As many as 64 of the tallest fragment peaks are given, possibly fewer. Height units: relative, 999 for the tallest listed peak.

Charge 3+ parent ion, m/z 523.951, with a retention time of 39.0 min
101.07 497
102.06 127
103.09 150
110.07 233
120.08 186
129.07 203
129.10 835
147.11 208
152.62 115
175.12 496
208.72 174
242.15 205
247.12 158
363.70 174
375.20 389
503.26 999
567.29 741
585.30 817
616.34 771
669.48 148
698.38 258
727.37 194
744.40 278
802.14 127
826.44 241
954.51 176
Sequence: EGRLELQQLQAER
Est. probability: 99%
Explained intensity: 71%
Backbone bonds with an ion: 7 of 12
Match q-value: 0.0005
From protein: Nestin (NES, P48681)
Protein positions: 220-232
Protein's organism: Homo sapiens
Order not fixed by the main ion series: E1-E5, A11-E12
Explained peaks: 101.07 = immonium Q, 102.06 = a1, 175.12 = y1, 242.15 = internal-LQ, 363.70 = y6-H2O(2+), 375.20 = y3, 503.26 = y4, 567.29 = b5-H2O, 585.30 = b5, 616.34 = y5, 698.38 = b6, 727.37 = y6-NH3, 744.40 = y6, 826.44 = b7, 954.51 = b8

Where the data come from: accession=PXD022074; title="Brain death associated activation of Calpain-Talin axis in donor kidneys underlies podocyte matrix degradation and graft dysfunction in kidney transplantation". In terms of species, the sample is from Homo sapiens. Conditions of this sample: run type: fraction series; material: kidney cortex biopsy, pooled; fraction: gel slice 04. The protease used was trypsin. The data come from Q Exactive HF.